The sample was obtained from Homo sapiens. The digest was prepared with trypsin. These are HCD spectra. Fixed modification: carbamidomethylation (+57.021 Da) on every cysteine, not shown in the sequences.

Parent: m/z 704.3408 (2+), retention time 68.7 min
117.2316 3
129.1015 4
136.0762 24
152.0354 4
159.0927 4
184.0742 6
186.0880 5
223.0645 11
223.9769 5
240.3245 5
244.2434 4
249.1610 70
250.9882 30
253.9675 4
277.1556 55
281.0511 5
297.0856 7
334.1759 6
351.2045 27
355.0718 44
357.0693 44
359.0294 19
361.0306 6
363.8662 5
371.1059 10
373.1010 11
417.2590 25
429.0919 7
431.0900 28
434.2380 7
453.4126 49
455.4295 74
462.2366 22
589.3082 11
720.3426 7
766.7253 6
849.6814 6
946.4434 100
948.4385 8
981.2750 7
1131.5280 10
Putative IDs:
#1 YLGQPEMGDKNR	0.99
Mods: none
Calculated mass: 1406.6612 Da
Bonds covered: 6 of 11
From protein: Mediator of RNA polymerase II transcription subunit 18 (MED18, Q9BUE0)
Position in protein: 87-98
Taxon: Homo sapiens
Neutral mass: 1406.667 Da
Order taken from the database: Y1-L2, P5-E6, G8-D9, K10-R12
Fragment matches:
  136.0762 Imm-Y
  186.0880 int(GQ)
  249.1610 a2
  277.1556 b2
  334.1759 b3
  417.2590 y3
  434.2380 a4
  462.2366 b4
  589.3082 y5
  720.3426 y6
  946.4434 y8
  1131.5280 y10